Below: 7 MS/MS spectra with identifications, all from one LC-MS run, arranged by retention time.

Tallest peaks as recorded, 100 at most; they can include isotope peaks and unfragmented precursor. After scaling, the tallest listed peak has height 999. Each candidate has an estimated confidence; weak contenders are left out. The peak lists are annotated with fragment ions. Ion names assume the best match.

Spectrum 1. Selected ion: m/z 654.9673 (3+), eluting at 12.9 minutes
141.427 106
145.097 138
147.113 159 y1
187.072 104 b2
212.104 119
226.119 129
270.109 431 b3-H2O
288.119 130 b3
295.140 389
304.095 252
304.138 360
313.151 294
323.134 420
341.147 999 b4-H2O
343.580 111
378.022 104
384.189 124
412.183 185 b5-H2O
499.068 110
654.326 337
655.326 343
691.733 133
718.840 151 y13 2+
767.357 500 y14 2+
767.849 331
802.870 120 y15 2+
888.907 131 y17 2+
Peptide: EGTAAPSENGDTKTEEAQK [good]
Matched intensity: 43% | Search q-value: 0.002

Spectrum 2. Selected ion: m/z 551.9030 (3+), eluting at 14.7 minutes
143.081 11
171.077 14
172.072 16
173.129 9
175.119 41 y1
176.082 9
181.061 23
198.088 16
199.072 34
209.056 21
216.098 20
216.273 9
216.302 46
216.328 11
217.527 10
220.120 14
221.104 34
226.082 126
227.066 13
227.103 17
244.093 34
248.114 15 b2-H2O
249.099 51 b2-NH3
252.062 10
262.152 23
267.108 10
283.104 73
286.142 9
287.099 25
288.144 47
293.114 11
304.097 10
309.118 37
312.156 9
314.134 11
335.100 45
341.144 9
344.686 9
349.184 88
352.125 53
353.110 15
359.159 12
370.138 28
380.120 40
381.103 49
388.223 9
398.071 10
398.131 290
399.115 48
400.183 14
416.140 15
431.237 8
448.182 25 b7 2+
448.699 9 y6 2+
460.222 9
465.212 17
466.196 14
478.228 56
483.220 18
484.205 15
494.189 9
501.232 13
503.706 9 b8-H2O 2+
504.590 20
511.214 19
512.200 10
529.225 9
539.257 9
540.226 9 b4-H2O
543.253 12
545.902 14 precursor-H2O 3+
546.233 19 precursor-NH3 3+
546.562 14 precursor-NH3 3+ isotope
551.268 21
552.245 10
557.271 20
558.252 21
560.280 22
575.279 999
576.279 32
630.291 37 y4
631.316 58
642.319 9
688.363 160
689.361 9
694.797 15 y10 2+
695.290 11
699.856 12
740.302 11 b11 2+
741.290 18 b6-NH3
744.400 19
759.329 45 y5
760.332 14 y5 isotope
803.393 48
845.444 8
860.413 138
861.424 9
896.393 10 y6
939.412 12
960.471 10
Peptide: QHYEAEHEYYER [good]
Matched intensity: 10% | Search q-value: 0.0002
Probable co-eluting peptide: ENGDLPESSR, charge 2, m/z 552.25; its peaks: b2 244.093 | y2 262.152 | y3 349.184 | b4 416.140 | y4 478.228 | b5 529.225 | y5 575.279 | y6 688.363 | y7 803.393 | y8 860.413

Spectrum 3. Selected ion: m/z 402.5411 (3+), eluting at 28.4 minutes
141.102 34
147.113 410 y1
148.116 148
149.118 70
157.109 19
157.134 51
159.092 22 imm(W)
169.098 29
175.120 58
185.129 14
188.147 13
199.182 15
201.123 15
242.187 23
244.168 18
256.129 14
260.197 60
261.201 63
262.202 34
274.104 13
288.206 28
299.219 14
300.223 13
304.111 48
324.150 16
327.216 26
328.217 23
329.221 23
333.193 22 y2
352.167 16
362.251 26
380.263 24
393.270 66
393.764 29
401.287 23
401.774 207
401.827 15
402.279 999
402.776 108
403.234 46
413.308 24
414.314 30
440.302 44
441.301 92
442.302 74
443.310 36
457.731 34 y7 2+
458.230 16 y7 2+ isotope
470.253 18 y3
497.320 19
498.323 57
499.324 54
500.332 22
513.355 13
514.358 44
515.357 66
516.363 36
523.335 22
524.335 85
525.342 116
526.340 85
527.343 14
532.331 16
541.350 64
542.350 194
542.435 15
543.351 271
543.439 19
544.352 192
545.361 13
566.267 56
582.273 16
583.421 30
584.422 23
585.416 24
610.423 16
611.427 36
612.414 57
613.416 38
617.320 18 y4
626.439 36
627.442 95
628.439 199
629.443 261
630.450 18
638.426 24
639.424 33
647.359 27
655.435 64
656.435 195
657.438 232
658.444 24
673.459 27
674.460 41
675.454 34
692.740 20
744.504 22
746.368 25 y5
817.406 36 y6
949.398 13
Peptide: YKPAEFHWK [good]
Matched intensity: 9% | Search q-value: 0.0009

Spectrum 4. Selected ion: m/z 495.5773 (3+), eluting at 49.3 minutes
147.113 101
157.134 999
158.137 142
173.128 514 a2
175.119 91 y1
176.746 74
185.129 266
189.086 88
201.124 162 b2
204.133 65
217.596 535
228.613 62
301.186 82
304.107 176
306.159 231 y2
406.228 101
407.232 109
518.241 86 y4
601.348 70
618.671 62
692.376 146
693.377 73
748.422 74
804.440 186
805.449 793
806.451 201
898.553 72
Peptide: SLSLGDSGHLPDMR [good]
Matched intensity: 19% | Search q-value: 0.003

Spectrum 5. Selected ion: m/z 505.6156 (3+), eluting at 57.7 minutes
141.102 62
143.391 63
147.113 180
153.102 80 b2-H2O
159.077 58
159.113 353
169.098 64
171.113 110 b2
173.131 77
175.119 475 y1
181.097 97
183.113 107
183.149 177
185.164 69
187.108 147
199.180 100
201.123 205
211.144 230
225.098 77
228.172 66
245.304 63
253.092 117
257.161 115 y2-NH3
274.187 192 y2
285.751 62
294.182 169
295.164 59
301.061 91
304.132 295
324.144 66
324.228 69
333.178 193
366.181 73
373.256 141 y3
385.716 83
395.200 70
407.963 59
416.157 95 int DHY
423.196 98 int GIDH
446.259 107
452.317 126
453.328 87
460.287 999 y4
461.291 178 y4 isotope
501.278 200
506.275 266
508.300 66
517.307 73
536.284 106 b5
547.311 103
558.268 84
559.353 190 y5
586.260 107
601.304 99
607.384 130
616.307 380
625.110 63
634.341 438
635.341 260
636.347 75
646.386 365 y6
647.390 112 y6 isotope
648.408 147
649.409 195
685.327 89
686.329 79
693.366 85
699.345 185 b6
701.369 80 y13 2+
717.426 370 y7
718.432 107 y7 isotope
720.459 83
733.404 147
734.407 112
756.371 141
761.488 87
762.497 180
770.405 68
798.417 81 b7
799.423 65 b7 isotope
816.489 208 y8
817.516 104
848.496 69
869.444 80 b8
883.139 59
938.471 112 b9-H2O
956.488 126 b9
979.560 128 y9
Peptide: LGIDHYVASVSVVR [firm]
Matched intensity: 38% | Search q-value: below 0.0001
Probable co-eluting peptide: EVVKPLLVSTLGEK, charge 3, m/z 504.64; its peaks: y1 147.113 | y3 333.178 | y4 446.259 | y5 547.311 | y6 634.341 | y7 733.404

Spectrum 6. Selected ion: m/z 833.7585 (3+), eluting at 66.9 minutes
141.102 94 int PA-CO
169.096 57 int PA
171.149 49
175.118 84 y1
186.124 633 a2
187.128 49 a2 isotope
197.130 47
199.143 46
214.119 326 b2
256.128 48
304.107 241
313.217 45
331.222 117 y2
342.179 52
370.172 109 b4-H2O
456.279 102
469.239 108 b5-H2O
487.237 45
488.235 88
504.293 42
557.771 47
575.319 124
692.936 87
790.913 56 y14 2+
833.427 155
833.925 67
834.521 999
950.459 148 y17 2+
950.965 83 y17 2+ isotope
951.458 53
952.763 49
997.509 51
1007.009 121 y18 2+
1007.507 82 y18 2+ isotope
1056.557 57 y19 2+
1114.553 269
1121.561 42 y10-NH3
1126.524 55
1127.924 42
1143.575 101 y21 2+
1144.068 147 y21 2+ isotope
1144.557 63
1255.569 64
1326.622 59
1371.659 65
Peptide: NVSSVLGFDSNQLPANAPIEDRR [good]
Matched intensity: 44% | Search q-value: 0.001

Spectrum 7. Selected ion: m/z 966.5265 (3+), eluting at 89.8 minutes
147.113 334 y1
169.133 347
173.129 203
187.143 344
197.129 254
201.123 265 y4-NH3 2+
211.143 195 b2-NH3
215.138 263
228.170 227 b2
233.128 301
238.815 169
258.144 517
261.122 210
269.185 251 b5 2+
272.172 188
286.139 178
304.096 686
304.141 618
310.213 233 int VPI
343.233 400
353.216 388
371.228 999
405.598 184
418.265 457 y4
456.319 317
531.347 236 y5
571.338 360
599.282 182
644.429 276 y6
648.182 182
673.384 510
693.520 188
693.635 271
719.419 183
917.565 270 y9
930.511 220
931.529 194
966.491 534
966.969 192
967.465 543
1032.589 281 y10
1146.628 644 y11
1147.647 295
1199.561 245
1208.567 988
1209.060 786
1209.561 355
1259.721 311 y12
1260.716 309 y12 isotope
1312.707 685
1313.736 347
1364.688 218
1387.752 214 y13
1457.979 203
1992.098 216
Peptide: KVPIVMAQEGESLQQLNDSSVIISALK [good]
Matched intensity: 24% | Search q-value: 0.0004

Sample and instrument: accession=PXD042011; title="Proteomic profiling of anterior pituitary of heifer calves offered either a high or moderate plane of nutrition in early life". Sample from Bos taurus. The study asks how an enhanced plane of nutrition in early life affects the anterior pituitary proteome of heifer calves. Calves were fed a high or moderate plane of nutrition from 3 to 21 weeks of age. Anterior pituitary tissue was then harvested for label-free proteomics. The sample: material: anterior pituitary; time: 21 weeks of age. Proteins were digested with trypsin. Run on Q Exactive HF, fragmented with HCD.